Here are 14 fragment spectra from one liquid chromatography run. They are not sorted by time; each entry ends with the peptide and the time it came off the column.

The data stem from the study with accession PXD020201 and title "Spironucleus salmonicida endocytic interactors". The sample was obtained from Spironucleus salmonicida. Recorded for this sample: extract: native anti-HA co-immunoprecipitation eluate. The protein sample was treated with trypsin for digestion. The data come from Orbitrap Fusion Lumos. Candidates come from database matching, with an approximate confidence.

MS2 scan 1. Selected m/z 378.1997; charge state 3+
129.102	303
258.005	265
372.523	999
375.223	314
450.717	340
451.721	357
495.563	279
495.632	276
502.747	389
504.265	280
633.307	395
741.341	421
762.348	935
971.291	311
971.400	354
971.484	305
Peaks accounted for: 375.223 (y3 +VEK), 504.265 (y4 +E), 633.307 (y5 +E), 762.348 (y6 +E), 502.747 (y8++ +NK), 129.102 (y1-H2O), 741.341 (b6-NH3), 372.523 (parent-NH3+++)
Candidate peptides:
* KNKEEEVEK (0.99)
Retention time: 12.8 min

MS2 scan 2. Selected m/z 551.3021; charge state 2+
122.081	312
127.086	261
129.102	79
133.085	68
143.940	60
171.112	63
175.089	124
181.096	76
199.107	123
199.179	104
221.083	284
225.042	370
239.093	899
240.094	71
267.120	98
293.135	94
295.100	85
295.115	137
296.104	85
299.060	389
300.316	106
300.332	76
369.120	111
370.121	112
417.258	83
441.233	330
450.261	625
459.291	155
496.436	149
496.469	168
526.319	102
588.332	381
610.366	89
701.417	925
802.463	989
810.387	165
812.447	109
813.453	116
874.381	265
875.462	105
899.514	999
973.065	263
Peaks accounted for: 459.291 (y4), 588.332 (y5 +E), 701.417 (y6 +I), 802.463 (y7 +T), 899.514 (y8 +P), 450.261 (y8++), 129.102 (y1-H2O), 175.089 (a2), 171.112 (int. PT-CO), 181.096 (int. PT-H2O), 199.107 (int. PT), 441.233 (int. PTIE)
Candidate peptides:
* AMPTIEIAQK (0.99)
Retention time: 24.4 min

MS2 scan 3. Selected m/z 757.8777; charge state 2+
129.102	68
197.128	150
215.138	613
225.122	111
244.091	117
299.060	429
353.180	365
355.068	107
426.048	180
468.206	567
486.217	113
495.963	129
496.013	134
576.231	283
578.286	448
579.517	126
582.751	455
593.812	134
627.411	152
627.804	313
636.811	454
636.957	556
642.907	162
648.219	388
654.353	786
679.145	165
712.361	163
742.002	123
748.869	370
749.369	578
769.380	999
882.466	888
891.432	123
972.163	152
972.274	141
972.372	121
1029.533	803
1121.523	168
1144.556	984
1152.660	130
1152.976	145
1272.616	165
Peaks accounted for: 654.353 (y5), 769.380 (y6 +D), 882.466 (y7 +I), 1029.533 (y8 +F), 1144.556 (y9 +D), 1272.616 (y10 +Q), 636.811 (y10++), 486.217 (b4), 129.102 (y1-H2O), 627.804 (y10-H2O++), 225.122 (b2-H2O), 353.180 (b3-H2O), 468.206 (b4-H2O), 215.138 (a2), 748.869 (parent-H2O++), 244.091 (int. QD), 749.369 (parent-H2O++ 13C)
Candidate peptides:
* ELQDFIDSRYTK (0.99)
Retention time: 24.9 min

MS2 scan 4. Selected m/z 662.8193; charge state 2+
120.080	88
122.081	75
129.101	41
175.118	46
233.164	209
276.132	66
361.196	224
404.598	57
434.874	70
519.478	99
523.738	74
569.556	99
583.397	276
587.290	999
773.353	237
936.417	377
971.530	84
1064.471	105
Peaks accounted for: 175.118 (y1 +R), 361.196 (y2 +W), 587.290 (y4 +PE), 773.353 (y6 +AD), 936.417 (y7 +Y), 1064.471 (y8 +Q), 523.738 (y8-H2O++), 233.164 (a2), 276.132 (int. FQ), 120.080 (imm F)
Candidate peptides:
* IFQYADPEWR (0.99)
Retention time: 27.3 min

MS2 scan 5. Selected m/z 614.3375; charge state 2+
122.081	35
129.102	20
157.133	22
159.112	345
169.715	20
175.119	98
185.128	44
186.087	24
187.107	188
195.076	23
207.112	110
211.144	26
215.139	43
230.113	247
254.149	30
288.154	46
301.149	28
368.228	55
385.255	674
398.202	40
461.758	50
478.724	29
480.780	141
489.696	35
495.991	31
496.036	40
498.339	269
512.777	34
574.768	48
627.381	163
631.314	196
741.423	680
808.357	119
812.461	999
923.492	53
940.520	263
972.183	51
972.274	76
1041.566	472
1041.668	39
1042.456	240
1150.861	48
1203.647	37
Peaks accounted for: 175.119 (y1 +R), 385.255 (y3 +PI), 498.339 (y4 +I), 627.381 (y5 +E), 741.423 (y6 +N), 812.461 (y7 +A), 940.520 (y8 +Q), 1041.566 (y9 +T), 187.107 (b2 +SV), 288.154 (b3 +T), 368.228 (y3-NH3), 923.492 (y8-NH3), 461.758 (y8-H2O++), 512.777 (y9-NH3++), 398.202 (b4-H2O), 159.112 (a2), 186.087 (int. AN), 211.144 (int. IP), 230.113 (int. TQ), 301.149 (int. TQA)
Candidate peptides:
* SVTQANEIPIR (0.99)
Retention time: 21.8 min

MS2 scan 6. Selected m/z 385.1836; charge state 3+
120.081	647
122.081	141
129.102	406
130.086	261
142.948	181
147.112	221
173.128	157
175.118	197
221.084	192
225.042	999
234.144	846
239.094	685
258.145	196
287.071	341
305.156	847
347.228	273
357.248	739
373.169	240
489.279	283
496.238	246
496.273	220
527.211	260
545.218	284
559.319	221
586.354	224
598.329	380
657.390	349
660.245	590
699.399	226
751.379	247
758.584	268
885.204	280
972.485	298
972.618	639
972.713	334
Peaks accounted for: 147.112 (y1 +K), 234.144 (y2 +S), 347.228 (y3 +I), 258.145 (b2 +KE), 373.169 (b3 +D), 545.218 (b5 +GD), 660.245 (b6 +D), 129.102 (y1-H2O), 130.086 (y1-NH3), 527.211 (b5-H2O), 120.081 (imm F)
Candidate peptides:
* KEDGDDFISK (0.99)
Retention time: 17.2 min

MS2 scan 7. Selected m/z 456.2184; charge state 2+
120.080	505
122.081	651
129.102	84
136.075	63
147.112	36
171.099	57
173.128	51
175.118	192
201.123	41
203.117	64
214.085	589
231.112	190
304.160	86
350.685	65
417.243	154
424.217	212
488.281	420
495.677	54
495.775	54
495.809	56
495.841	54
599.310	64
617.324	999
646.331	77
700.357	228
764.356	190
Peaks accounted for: 175.118 (y1 +R), 304.160 (y2 +E), 417.243 (y3 +L), 488.281 (y4 +A), 617.324 (y5 +E), 764.356 (y6 +M(ox)), 599.310 (y5-H2O), 700.357 (y6-CH4SO), 231.112 (b2-CH4SO), 424.217 (parent-CH4SO++), 120.080 (imm F)
Candidate peptides:
* FM(ox)EALER (0.99)
Retention time: 18.4 min

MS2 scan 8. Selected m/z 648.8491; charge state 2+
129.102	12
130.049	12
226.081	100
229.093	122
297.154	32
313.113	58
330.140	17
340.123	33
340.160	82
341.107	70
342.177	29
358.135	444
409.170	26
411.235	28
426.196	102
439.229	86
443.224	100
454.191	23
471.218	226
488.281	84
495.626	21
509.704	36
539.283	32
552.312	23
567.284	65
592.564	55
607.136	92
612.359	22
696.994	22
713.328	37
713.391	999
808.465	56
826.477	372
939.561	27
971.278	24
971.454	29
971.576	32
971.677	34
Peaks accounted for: 488.281 (y4), 713.391 (y6 +PQ), 826.477 (y7 +I), 939.561 (y8 +I), 130.049 (b1 +(ac)-S), 358.135 (b3 +NN), 471.218 (b4 +I), 129.102 (y1-H2O), 226.081 (b2-H2O), 340.123 (b3-H2O), 341.107 (b3-NH3), 454.191 (b4-NH3), 330.140 (a3), 443.224 (a4), 229.093 (int. NN), 340.160 (int. PQN), 342.177 (int. NNI), 439.229 (int. PQNV), 567.284 (int. PQNVQ)
Candidate peptides:
* (ac)-SNNIIPQNVQK (0.99)
Retention time: 23.0 min

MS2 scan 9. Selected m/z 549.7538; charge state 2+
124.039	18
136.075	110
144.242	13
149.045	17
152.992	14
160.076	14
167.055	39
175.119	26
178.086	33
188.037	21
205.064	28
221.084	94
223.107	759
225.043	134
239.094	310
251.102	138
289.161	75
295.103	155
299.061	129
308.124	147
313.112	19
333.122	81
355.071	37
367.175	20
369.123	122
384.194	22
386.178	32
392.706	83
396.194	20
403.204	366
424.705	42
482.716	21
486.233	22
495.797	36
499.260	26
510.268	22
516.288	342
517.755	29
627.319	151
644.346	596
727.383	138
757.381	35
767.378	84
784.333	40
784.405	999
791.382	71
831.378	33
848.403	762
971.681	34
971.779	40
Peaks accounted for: 175.119 (y1 +R), 289.161 (y2 +N), 403.204 (y3 +N), 516.288 (y4 +L), 644.346 (y5 +Q), 791.382 (y6 +M(ox)), 396.194 (y6++), 848.403 (y7 +G), 424.705 (y7++), 251.102 (b2 +SY), 308.124 (b3 +G), 386.178 (y3-NH3), 499.260 (y4-NH3), 627.319 (y5-NH3), 727.383 (y6-CH4SO), 784.405 (y7-CH4SO), 831.378 (y7-NH3), 392.706 (y7-CH4SO++), 223.107 (a2), 517.755 (parent-CH4SO++), 205.064 (int. GM(ox)), 333.122 (int. GM(ox)Q), 136.075 (imm Y)
Candidate peptides:
* SYGM(ox)QLNNR (0.99)
Retention time: 15.0 min

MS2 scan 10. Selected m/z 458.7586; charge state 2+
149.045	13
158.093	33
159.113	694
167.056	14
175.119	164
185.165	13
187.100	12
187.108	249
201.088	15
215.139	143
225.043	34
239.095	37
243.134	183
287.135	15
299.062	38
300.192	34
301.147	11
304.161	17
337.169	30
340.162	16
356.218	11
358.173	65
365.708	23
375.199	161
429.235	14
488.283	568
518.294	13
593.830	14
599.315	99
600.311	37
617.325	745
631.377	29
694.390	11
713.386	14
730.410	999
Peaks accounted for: 175.119 (y1 +R), 304.161 (y2 +E), 375.199 (y3 +A), 488.283 (y4 +I), 617.325 (y5 +E), 730.410 (y6 +I), 365.708 (y6++), 187.108 (b2 +SV), 300.192 (b3 +I), 429.235 (b4 +E), 158.093 (y1-NH3), 287.135 (y2-NH3), 358.173 (y3-NH3), 599.315 (y5-H2O), 713.386 (y6-NH3), 159.113 (a2), 201.088 (int. AE), 215.139 (int. IE-CO), 243.134 (int. IE), 356.218 (int. IEI)
Candidate peptides:
* SVIEIAER (0.99)
Retention time: 22.3 min

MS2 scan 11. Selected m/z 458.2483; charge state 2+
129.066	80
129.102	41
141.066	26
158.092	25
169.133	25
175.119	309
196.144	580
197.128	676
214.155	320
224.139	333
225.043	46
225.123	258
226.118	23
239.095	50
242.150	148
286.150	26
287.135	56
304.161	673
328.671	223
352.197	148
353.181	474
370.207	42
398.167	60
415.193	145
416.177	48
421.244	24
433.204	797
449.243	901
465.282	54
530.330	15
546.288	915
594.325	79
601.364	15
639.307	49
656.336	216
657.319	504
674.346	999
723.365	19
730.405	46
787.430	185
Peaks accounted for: 175.119 (y1 +R), 304.161 (y2 +E), 433.204 (y3 +E), 546.288 (y4 +I), 674.346 (y5 +Q), 787.430 (y6 +L), 242.150 (b2 +QL), 370.207 (b3 +Q), 158.092 (y1-NH3), 286.150 (y2-H2O), 287.135 (y2-NH3), 415.193 (y3-H2O), 416.177 (y3-NH3), 656.336 (y5-H2O), 657.319 (y5-NH3), 328.671 (y5-H2O++), 224.139 (b2-H2O), 225.123 (b2-NH3), 352.197 (b3-H2O), 353.181 (b3-NH3), 465.282 (b4-H2O), 594.325 (b5-H2O), 723.365 (b6-H2O), 214.155 (a2), 449.243 (parent-H2O++)
Candidate peptides:
* QLQIEER (0.99)
Retention time: 18.1 min

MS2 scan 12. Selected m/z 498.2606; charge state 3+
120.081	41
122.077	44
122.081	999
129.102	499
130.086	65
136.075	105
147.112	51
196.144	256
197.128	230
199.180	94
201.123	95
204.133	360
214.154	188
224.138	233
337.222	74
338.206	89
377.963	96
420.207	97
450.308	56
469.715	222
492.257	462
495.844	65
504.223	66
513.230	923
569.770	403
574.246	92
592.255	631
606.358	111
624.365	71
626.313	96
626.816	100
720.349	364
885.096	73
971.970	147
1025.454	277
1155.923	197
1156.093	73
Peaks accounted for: 147.112 (y1 +K), 204.133 (y2 +G), 420.207 (y4 +SE), 592.255 (y6 +GD), 720.349 (y7 +K), 469.715 (y9++ +SM), 1025.454 (y10 +S), 513.230 (y10++), 569.770 (y11++ +I), 626.313 (y12++ +I), 129.102 (y1-H2O), 130.086 (y1-NH3), 574.246 (y6-H2O), 504.223 (y10-H2O++), 224.138 (b2-H2O), 337.222 (b3-H2O), 338.206 (b3-NH3), 450.308 (b4-H2O), 624.365 (b6-H2O), 214.154 (a2), 492.257 (parent-H2O+++), 201.123 (int. IS), 626.816 (y12++ 13C)
Candidate peptides:
* QLIISSMKGDSEGK (0.99)
Retention time: 21.3 min

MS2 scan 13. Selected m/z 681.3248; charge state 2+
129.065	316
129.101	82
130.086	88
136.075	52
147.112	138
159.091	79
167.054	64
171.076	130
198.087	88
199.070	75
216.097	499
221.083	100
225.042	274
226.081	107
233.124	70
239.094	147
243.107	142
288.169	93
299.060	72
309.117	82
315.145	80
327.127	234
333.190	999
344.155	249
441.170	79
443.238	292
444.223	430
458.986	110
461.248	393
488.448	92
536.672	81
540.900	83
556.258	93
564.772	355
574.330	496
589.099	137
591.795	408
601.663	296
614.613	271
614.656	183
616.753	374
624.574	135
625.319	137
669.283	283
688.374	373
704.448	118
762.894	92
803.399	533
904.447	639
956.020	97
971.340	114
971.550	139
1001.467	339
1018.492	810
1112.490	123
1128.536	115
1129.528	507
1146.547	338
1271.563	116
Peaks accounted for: 147.112 (y1 +K), 333.190 (y2 +W), 461.248 (y3 +Q), 574.330 (y4 +L), 688.374 (y5 +N), 803.399 (y6 +D), 904.447 (y7 +T), 1018.492 (y8 +N), 1146.547 (y9 +Q), 216.097 (b2 +TN), 344.155 (b3 +Q), 129.101 (y1-H2O), 130.086 (y1-NH3), 443.238 (y3-H2O), 444.223 (y3-NH3), 1001.467 (y8-NH3), 1128.536 (y9-H2O), 1129.528 (y9-NH3), 564.772 (y9-H2O++), 198.087 (b2-H2O), 199.070 (b2-NH3), 327.127 (b3-NH3), 441.170 (b4-NH3), 243.107 (int. NQ), 315.145 (int. QW), 159.091 (imm W)
Candidate peptides:
* TNQNTDNLQWK (0.99)
Retention time: 19.9 min

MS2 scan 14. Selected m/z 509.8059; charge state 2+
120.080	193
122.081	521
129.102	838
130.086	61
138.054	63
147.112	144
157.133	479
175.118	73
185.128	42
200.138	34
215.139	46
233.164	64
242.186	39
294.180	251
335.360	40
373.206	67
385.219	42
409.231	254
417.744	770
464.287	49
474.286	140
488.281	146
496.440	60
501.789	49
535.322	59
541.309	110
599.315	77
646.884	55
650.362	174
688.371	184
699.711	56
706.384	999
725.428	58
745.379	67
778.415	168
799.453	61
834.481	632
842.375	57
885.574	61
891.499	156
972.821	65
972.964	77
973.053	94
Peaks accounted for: 147.112 (y1 +K), 294.180 (y2 +F), 464.287 (y4 +GL), 535.322 (y5 +A), 706.384 (y7 +GN), 834.481 (y8 +K), 417.744 (y8++), 474.286 (y9++ +L), 185.128 (b2 +AL), 725.428 (b8), 129.102 (y1-H2O), 130.086 (y1-NH3), 409.231 (y8-NH3++), 157.133 (a2), 242.186 (int. LK), 120.080 (imm F)
Candidate peptides:
* ALKGNAGLFK (0.99)
Retention time: 20.3 min